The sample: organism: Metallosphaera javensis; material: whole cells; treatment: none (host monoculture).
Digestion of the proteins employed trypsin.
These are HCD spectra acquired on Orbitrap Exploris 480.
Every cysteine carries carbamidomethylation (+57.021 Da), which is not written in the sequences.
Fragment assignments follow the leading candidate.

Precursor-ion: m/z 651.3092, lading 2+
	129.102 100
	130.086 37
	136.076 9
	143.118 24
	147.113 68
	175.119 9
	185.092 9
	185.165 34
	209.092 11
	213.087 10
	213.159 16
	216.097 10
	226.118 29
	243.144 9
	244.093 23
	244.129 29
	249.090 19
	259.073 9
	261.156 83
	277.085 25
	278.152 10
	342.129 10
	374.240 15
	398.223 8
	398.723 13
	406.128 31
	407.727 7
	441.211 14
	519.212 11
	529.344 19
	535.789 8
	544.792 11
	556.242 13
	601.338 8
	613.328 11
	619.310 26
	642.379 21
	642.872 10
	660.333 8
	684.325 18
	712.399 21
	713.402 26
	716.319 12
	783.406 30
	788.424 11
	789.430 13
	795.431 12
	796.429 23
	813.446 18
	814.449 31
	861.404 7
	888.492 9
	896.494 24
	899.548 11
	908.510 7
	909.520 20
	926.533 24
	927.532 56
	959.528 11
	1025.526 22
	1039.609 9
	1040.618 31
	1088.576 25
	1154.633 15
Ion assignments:
129.102  y1-H2O
130.086  y1-NH3
136.076  imm. Y
147.113  y1
213.087  b2-CH4SO
249.090  a2
259.073  b2-H2O
277.085  b2
278.152  y2
342.129  b3-CH4SO
406.128  b3
441.211  y3
519.212  b4
556.242  y4
619.310  parent-CH4SO^2
783.406  y6
861.404  b7
896.494  y7
1025.526  y8
Putative peptide: M[Oxidation]EEIVKDYMK (almost certain, 99%)
Modifications: oxidation on M1
Error: -0.4 ppm
Bond coverage: 7 of 9
Precursor neutral mass: 1300.604 Da